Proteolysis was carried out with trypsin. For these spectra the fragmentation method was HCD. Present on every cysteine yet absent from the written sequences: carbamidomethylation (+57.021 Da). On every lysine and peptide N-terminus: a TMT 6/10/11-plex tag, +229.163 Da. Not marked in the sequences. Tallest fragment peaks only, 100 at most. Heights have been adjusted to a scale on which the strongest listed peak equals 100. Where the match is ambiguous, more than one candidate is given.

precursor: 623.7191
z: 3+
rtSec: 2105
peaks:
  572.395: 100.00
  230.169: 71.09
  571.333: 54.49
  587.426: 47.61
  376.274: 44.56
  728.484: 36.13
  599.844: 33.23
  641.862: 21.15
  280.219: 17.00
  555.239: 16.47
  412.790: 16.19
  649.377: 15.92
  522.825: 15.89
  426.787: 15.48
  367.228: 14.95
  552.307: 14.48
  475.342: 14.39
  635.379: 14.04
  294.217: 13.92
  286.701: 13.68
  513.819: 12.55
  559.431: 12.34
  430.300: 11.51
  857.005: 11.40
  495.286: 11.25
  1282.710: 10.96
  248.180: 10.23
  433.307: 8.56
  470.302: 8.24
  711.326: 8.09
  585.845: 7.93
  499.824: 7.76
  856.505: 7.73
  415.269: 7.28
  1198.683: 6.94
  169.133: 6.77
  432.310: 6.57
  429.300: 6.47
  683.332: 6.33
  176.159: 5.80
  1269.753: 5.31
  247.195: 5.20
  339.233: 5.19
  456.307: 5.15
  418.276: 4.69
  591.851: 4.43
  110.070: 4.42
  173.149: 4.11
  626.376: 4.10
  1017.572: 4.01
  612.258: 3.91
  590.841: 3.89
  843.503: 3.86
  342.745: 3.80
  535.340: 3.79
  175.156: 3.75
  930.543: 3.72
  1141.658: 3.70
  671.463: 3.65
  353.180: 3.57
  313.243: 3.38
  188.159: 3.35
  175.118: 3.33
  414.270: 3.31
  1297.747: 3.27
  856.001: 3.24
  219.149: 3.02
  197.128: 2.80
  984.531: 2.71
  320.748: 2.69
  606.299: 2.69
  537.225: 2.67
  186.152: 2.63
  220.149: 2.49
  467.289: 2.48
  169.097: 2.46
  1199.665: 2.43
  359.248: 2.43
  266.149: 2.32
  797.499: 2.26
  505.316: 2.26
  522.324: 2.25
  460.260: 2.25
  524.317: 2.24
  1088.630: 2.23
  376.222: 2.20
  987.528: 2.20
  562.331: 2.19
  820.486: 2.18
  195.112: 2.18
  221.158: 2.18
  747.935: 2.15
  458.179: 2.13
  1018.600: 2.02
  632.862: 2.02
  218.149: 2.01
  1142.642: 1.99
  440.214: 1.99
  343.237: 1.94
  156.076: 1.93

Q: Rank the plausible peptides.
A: KPPASSN[Deamidated]GVPVK (prob. 0.99)

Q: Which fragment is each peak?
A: {"y1": 376.274, "y2": 475.342, "y3": 572.395, "y3(2+)": 286.701, "y4": 671.463, "y5": 728.484, "y6": 843.503, "y7": 930.543, "y8": 1017.572, "y11": 1282.710, "y11(2+)": 641.862, "b1": 587.426, "b1(2+)": 294.217, "b2(2+)": 342.745, "b4(2+)": 426.787, "b5(2+)": 470.302, "b6(2+)": 513.819, "b7": 1141.658, "b7(2+)": 571.333, "b8": 1198.683, "b8(2+)": 599.844, "b9": 1297.747, "b9(2+)": 649.377, "y1-NH3": 359.248, "y11-H2O(2+)": 632.862, "b4-NH3(2+)": 418.276, "b7-H2O(2+)": 562.331, "b8-H2O(2+)": 590.841, "a1": 559.431, "a9": 1269.753, "internal PA": 169.097, "internal VP-CO": 169.133, "internal PP": 195.112, "internal VP": 197.128, "internal PPA": 266.149, "internal PPAS": 353.180, "internal PPASS": 440.214, "internal PPASSN[Deamidated]": 555.239, "tag ion": 230.169}

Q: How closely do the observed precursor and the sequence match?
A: Error +0.8 ppm vs. calculated m/z 623.7186.

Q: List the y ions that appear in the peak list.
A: y1, y2, y3, y4, y5, y6, y7, y8 and y11.

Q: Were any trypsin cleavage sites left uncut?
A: No, none.

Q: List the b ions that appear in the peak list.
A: b1, b2, b4, b5, b6, b7, b8 and b9.